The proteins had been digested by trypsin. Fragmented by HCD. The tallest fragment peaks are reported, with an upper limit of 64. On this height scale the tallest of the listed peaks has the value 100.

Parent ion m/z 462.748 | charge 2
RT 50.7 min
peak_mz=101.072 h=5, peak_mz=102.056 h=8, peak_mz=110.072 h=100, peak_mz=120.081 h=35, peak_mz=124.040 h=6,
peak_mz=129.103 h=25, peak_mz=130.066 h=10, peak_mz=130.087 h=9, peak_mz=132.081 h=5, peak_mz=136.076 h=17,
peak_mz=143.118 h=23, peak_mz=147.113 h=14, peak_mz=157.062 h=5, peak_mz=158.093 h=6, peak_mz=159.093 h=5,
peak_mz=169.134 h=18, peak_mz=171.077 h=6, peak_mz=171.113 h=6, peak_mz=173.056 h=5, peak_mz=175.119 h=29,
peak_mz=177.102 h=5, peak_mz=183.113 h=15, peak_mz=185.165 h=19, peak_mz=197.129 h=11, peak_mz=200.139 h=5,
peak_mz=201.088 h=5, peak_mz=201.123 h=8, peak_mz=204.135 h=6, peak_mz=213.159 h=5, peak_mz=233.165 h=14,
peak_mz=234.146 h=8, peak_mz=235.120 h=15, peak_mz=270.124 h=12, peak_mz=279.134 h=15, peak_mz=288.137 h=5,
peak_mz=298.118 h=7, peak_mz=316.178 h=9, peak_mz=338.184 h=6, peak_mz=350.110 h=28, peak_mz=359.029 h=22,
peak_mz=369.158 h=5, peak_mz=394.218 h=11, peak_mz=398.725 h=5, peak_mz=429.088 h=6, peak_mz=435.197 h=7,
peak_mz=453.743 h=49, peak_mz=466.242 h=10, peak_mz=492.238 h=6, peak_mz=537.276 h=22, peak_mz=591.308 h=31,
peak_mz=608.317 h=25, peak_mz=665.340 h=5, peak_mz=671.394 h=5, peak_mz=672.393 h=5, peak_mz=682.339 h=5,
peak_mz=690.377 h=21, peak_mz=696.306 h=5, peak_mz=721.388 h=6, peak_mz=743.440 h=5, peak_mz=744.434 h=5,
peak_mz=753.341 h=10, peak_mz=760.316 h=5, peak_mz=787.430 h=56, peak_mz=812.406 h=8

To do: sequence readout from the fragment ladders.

Taking the precursor at m/z 462.748 with its charge of 2+, we get a neutral mass of 923.481 Da.

Series: y; read from: C-terminus; start: water plus a proton (19.018):
y1 175.119: +156.101 = R
y3 492.238: +317.119 = a gap that may be M + W (this step gives no order)
y4 591.308: +99.070 = V
y5 690.377: +99.069 = V
y6 787.430: +97.053 = P
Going from the last y ion to the whole peptide (MH+): 137.06 = H

Reading, N- to C-terminus: HPVV(317.119 Da)R (unresolved stretches are given as masses).

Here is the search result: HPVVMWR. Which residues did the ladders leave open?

Gap 317.119 -> MW (317.120)
Calculated mass 923.480 Da; observed 923.481 Da.

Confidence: 99%
Identified fragments:
y1	175.12
y3	492.24
y4	591.31
y5	690.38
y6	787.43
y6^2	394.22
b2	235.12
y1-NH3	158.09
b3-H2O	316.18
parent-H2O^2	453.74
imm H	110.07
imm W	159.09